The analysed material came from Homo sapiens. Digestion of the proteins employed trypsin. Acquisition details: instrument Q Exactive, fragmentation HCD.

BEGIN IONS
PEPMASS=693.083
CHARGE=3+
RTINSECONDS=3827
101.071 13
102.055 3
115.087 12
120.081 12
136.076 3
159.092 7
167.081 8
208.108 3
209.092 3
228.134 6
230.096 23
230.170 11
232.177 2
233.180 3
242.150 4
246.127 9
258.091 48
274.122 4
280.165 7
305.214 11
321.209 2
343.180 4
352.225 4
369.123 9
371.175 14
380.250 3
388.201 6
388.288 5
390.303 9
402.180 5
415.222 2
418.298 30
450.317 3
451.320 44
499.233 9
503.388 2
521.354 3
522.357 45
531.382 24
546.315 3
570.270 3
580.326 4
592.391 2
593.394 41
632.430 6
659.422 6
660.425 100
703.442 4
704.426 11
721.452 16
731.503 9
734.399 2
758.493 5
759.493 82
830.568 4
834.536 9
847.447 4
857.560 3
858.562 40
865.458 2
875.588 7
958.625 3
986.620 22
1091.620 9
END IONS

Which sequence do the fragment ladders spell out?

Precursor m/z 693.083, charge 3+, neutral mass 2076.227 Da.

y ladder, read from the C-terminal end, beginning with water plus a proton (19.018):
y1 451.320: +432.302 = K(+304.21)
y2 522.357: +71.037 = A
y3 593.394: +71.037 = A
y4 721.452: +128.058 = Q
y5 834.536: +113.084 = L/I
y7 1091.620: +257.084 = a gap that could be C(+57.02) + P, or E + Q
The gap from the last y ion to the whole peptide (MH+) is 985.61, which corresponds to a gap that this step does not resolve

From a start of one proton (1.007), the b ions read from the N-terminal end:
b1 418.298: +417.291 = L/I with the terminal +304.21
b2 531.382: +113.084 = L/I
b3 660.425: +129.043 = E
b4 759.493: +99.068 = V
b5 858.562: +99.069 = V
b6 986.620: +128.058 = Q

Partial sequence: [TMTpro]-LLEVVQ<gap 257.084>LQAAK[TMTpro]. L is written for L/I.

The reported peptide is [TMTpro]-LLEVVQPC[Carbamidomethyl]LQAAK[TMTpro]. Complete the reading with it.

PC[Carbamidomethyl] weighs 257.083, for the gap of 257.084.
The peptide's calculated mass is 2076.226 Da.

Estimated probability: 0.99
Fragment annotation: 101.071 Imm-Q; 102.055 Imm-E; 228.134 internal-VQ; 230.096 internal-PC[Carbamidomethyl]-CO; 242.150 internal-LQ; 246.127 internal-C[Carbamidomethyl]L-CO; 258.091 internal-PC[Carbamidomethyl]; 274.122 internal-C[Carbamidomethyl]L; 305.214 whole tag; 371.175 internal-PC[Carbamidomethyl]L; 390.303 a(1); 402.180 internal-C[Carbamidomethyl]LQ; 418.298 b(1); 451.320 y(1); 499.233 internal-QPC[Carbamidomethyl]L; 503.388 a(2); 522.357 y(2); 531.382 b(2); 546.315 y(7)^2; 570.270 internal-PC[Carbamidomethyl]LQA; 593.394 y(3); 632.430 a(3); 660.425 b(3); 703.442 y(4)-H2O; 704.426 y(4)-NH3; 721.452 y(4); 731.503 a(4); 759.493 b(4); 830.568 a(5); 834.536 y(5); 858.562 b(5); 958.625 a(6); 986.620 b(6); 1091.620 y(7)